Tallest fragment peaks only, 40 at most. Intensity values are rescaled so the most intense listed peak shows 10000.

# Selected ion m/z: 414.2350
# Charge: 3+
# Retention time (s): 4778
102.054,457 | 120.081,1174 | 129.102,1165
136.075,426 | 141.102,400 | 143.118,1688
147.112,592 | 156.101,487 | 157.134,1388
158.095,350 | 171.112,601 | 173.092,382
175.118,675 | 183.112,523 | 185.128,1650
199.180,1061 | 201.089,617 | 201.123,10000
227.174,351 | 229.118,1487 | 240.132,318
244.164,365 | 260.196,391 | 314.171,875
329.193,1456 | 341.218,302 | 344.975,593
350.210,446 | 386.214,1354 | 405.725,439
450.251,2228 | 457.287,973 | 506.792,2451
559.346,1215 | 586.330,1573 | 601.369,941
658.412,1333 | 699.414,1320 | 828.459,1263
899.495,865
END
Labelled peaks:
- immonium E, 102.054
- internal IA-CO, 157.134
- y1+, 175.118
- internal IA, 185.128
- internal II-CO, 199.180
- a2+, 201.123
- internal II, 227.174
- b2+, 229.118
- internal IAE, 314.171
- y3+, 329.193
- y6++, 350.210
- y7-H2O++, 405.725
- y8++, 450.251
- y4+, 457.287
- y9++, 506.792
- y5+, 586.330
- y6+, 699.414
- y7+, 828.459
- y8+, 899.495
Assignment: DIIAELEKPGR
Posterior probability: 0.99
PTMs: none | Molecular formula: C54H93N15O18 | Precursor mass error: +0.7 ppm | Explained intensity: 67% | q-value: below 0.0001 | Order taken from the database: D1-I2, P9-G10

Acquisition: Digestion of the proteins employed trypsin. MS2 spectra: HCD, acquired on Orbitrap Exploris 480.